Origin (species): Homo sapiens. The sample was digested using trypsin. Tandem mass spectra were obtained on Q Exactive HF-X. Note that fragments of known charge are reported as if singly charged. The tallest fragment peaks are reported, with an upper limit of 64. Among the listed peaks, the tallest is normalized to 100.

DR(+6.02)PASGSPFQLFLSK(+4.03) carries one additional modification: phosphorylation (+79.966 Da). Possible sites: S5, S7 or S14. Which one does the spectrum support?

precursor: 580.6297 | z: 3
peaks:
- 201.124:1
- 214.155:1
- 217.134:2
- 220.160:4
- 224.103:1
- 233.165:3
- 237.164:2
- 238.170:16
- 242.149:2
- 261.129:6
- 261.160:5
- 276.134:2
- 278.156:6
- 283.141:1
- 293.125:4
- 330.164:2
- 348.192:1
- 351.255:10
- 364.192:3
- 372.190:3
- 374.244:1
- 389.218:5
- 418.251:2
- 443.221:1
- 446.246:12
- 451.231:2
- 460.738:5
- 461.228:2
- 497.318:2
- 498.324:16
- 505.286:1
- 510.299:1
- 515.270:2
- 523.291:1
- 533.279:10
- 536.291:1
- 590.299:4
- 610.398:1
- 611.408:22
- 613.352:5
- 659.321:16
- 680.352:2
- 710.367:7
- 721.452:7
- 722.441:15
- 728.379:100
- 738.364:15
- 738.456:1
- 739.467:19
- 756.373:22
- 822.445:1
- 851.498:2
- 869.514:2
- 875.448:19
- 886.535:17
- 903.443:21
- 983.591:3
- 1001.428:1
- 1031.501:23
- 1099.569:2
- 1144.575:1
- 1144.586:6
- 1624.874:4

The modification is placed on S7, which gives DR(+6.02)PASGS(+79.97)PFQLFLSK(+4.03). There is a fit between b5 at 533.279 and b6 at 590.299 and S7, and none between b5 at 533.279 and b6 at 590.299 and S5. Looking at y5 at 611.408, y6 at 739.467 and y7 at 886.535, the match is with S7, not with S14.

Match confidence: high
Marked peaks: 238.170 [y2], 351.255 [y3], 498.324 [y4], 611.408 [y5], 739.467 [y6], 886.535 [y7], 983.591 [y8], 278.156 [b2], 446.246 [b4], 533.279 [b5], 590.299 [b6], 1001.428 [b9], 220.160 [y2-H2O], 721.452 [y6-H2O], 722.441 [y6-NH3], 869.514 [y7-NH3], 261.129 [b2-NH3], 515.270 [b5-H2O], 659.321 [b7-H3PO4], 330.164 [b7-H3PO4(2+)], 756.373 [b8-H3PO4], 903.443 [b9-H3PO4], 1031.501 [b10-H3PO4], 1144.586 [b11-H3PO4], 418.251 [a4], 505.286 [a5], 201.124 [int. LS], 214.155 [int. QL-CO], 233.165 [int. LF-CO], 242.149 [int. QL], 261.160 [int. LF], 276.134 [int. FQ], 348.192 [int. FLS], 374.244 [int. LFL], 389.218 [int. FQL], 536.291 [int. FQLF]